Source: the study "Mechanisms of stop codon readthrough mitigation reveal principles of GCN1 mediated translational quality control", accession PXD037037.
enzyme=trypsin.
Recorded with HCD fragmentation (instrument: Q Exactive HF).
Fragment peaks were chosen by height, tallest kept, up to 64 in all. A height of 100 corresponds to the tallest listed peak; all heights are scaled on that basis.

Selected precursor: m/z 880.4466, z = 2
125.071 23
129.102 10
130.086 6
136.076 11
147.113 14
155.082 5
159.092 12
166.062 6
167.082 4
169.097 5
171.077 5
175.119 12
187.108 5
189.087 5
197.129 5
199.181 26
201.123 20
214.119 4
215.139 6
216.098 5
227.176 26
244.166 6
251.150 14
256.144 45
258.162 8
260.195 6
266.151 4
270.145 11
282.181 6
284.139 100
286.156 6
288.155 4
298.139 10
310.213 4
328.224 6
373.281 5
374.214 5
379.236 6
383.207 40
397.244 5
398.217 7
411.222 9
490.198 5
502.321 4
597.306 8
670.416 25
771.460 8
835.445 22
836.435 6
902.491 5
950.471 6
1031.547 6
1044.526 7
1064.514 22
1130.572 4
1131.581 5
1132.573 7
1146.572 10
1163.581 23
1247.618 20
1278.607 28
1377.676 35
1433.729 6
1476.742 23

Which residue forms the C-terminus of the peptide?
Arginine (R)

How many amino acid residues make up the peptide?
A total of 16 residues.

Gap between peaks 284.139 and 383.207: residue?
The residue mass of valine (V) is 99.068, which matches the gap of 99.068.

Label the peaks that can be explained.
159.092: imm(W), 175.119: y(1), 214.119: internal VN, 256.144: a(2), 258.162: internal WV-CO, 284.139: b(2), 286.156: internal WV, 374.214: y(4), 383.207: b(3), 597.306: b(5), 835.445: y(8), 950.471: y(9), 1064.514: y(10), 1163.581: y(11), 1278.607: y(12), 1377.676: y(13), 1476.742: y(14)

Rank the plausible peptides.
1) PWVVDVNDSNFLAGAR (0.99)

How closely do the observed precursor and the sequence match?
Expected m/z 880.4417; deviation +5.5 ppm.

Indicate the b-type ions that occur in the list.
b2, b3 and b5.

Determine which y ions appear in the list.
y1, y4, y8, y9, y10, y11, y12, y13 and y14.

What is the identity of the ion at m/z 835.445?
For m/z 835.445, the assignment is y(8): the last 8 residues (SNFLAGAR), charge 1+.